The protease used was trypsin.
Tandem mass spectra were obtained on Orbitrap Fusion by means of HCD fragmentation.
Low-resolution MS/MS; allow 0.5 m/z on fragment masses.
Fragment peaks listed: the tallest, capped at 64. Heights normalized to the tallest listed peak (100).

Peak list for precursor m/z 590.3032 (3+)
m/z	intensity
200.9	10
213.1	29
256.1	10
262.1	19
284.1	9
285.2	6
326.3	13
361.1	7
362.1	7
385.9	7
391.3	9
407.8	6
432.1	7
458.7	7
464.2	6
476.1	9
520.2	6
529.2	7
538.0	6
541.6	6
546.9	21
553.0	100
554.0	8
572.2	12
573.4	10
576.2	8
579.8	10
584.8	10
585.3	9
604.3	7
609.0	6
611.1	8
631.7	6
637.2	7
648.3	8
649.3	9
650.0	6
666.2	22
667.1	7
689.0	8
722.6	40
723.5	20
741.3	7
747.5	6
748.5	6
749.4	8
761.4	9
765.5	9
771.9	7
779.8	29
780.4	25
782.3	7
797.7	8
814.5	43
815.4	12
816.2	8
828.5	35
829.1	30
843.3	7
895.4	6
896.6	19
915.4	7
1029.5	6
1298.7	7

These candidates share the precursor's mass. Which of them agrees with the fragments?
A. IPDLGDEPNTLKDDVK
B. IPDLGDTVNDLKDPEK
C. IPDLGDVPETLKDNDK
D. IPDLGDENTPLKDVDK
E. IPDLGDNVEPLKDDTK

Which one? D, IPDLGDENTPLKDVDK.

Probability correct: 99%
Interpreted peaks:
262.1  y2+
326.3  b3+
361.1  y3+
407.8  y7++
476.1  y4+
553.0  y15+++
579.8  y10++
604.3  y5+
611.1  b6+
637.2  y11++
666.2  y12++
722.6  y13++
779.8  y14++
814.5  y7+
815.4  y7+ iso1
828.5  y15++
915.4  y8+
1029.5  y9+